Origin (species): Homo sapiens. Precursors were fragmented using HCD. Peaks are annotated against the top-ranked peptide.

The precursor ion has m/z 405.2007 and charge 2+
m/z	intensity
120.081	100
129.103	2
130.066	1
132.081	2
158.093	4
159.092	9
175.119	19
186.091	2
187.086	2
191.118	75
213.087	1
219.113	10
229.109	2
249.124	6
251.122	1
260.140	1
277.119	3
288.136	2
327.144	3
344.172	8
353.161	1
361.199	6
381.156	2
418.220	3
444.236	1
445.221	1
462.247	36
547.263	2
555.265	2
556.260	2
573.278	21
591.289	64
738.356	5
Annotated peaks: 175.119 (y(1)), 361.199 (y(2)), 462.247 (y(3)), 591.289 (y(4)), 738.356 (y(5)), 219.113 (b(2)), 158.093 (y(1)-NH3), 344.172 (y(2)-NH3), 444.236 (y(3)-H2O), 445.221 (y(3)-NH3), 573.278 (y(4)-H2O), 191.118 (a(2)), 249.124 (internal FE-CO), 260.140 (internal TW-CO), 277.119 (internal FE), 288.136 (internal TW), 120.081 (Imm-F), 159.092 (Imm-W)
Best hit: AFETWR
Confidence: very high
Also possible: none close
Calculated monoisotopic mass: 808.3868 Da; Matched intensity: 93%; Backbone bonds with an ion: 5 of 5; Protein: Dihydropyrimidinase (DPYS, Q14117); Species: Homo sapiens; Precursor neutral mass: 808.387 Da